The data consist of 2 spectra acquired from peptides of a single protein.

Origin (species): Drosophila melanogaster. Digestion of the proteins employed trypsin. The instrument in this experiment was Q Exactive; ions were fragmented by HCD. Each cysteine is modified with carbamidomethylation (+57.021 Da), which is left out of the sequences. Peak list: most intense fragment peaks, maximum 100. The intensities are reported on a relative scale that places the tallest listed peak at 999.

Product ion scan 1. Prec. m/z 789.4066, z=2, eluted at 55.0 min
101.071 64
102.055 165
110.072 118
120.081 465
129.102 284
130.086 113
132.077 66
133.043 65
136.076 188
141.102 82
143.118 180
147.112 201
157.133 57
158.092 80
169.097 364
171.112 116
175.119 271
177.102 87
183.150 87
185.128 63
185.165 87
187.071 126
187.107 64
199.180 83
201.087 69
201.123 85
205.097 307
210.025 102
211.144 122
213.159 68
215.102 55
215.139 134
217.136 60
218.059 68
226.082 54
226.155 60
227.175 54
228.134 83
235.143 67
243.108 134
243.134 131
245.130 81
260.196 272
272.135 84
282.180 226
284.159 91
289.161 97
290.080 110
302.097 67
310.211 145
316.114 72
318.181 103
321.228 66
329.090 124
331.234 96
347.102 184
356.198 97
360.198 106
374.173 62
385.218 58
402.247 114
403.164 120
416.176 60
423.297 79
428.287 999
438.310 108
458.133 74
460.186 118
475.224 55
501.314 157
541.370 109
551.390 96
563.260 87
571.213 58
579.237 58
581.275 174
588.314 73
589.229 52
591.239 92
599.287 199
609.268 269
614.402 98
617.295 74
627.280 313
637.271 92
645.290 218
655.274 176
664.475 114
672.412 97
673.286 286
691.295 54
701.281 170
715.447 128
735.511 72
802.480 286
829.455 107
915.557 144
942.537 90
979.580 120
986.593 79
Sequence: FGLEGCEIMIPALK, confident, 99%
Peak identities:
- 102.055: Imm-E
- 120.081: Imm-F
- 129.102: y1-H2O
- 130.086: y1-NH3
- 133.043: Imm-C(cam)
- 147.112: y1
- 177.102: a2
- 205.097: b2
- 260.196: y2
- 282.180: internal IPA
- 318.181: b3
- 329.090: internal EGC-H2O
- 331.234: y3
- 347.102: internal EGC
- 374.173: internal EIM
- 403.164: internal CEI
- 428.287: y4
- 460.186: internal LEGC
- 541.370: y5
- 672.412: y6

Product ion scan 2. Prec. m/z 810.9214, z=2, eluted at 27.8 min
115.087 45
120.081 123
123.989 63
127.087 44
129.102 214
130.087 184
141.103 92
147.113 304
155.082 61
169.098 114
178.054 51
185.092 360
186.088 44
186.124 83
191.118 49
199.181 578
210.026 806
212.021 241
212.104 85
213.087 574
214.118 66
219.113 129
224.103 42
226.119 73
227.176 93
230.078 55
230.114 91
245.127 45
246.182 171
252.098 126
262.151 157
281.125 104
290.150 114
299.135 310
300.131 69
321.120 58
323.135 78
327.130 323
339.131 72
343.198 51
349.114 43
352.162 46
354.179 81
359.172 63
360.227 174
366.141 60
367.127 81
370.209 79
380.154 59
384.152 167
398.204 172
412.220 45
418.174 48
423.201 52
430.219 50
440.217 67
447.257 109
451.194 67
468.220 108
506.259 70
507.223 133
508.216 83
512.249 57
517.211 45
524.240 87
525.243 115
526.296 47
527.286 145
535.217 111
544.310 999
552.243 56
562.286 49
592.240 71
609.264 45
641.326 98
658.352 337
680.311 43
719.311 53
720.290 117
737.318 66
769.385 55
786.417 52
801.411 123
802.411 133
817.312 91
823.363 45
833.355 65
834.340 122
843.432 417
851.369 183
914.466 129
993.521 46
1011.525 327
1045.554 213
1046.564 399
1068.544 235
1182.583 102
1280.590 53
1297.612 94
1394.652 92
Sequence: IIPDNGPAGQNPSNVK, confident, 99%
Peak identities:
- 129.102: y1-H2O
- 130.087: y1-NH3
- 147.113: y1
- 199.181: a2
- 226.119: internal GPA
- 227.176: b2
- 246.182: y2
- 281.125: internal NPS-H2O
- 299.135: internal NPS
- 300.131: internal GQN
- 327.130: internal PDN
- 343.198: y3-NH3
- 354.179: internal PAGQ
- 360.227: y3
- 384.152: internal PDNG
- 398.204: internal PSNV
- 440.217: internal IPDN
- 447.257: y4
- 468.220: internal PAGQN
- 506.259: y10++
- 526.296: y5-H2O
- 527.286: y5-NH3
- 544.310: y5
- 552.243: internal PDNGPA
- 641.326: y6-NH3
- 658.352: y6
- 769.385: y7-NH3
- 786.417: y7
- 802.411: precursor-NH3++
- 843.432: y8
- 914.466: y9
- 993.521: y10-H2O
- 1011.525: y10
- 1068.544: y11
- 1182.583: y12
- 1280.590: y13-NH3
- 1297.612: y13
- 1394.652: y14

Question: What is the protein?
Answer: 2-oxoglutarate dehydrogenase, mitochondrial (Ogdh1, A8JNU6).

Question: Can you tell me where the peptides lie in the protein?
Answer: FGLEGCEIMIPALK (273-286), IIPDNGPAGQNPSNVK (876-891).

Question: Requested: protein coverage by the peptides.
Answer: Of the 1105 residues in the protein, the peptides cover 30, or 3%.